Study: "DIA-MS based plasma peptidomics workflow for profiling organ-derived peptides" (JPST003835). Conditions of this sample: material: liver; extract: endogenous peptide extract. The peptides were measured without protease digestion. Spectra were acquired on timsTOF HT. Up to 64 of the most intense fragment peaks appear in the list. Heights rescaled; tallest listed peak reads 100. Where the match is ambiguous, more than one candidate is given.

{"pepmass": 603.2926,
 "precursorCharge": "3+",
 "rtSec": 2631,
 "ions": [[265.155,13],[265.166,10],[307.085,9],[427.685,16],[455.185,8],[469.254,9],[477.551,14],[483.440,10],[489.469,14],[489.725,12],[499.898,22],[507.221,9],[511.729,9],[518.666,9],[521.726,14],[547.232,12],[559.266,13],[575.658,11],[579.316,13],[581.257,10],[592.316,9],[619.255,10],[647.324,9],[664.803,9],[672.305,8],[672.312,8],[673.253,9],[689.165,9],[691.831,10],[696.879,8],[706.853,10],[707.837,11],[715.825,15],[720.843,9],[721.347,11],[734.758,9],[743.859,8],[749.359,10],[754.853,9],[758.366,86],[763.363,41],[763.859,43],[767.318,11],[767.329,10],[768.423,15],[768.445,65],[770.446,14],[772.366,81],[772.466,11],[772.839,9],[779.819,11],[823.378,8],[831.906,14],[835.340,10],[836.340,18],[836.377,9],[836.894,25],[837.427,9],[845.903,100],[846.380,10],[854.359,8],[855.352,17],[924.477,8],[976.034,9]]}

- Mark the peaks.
    845.903 b14^2+
  772.366 b13^2+
  768.445 y6
  763.859 b13-NH3^2+
  763.363 b13-H2O^2+
  836.894 b14-H2O^2+
  836.340 b8-H2O
  427.685 b8^2+
  715.825 b12^2+
  265.155 y2
  767.318 b7
  581.257 b5
  469.254 y7-NH3^2+
  854.359 b8
  672.305 b11^2+

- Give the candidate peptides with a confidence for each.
  YSKDSEGSWFRSLFV
Match confidence: confident, 99%

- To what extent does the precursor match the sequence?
  Against the calculated m/z of 603.2932, the error is -1.0 ppm.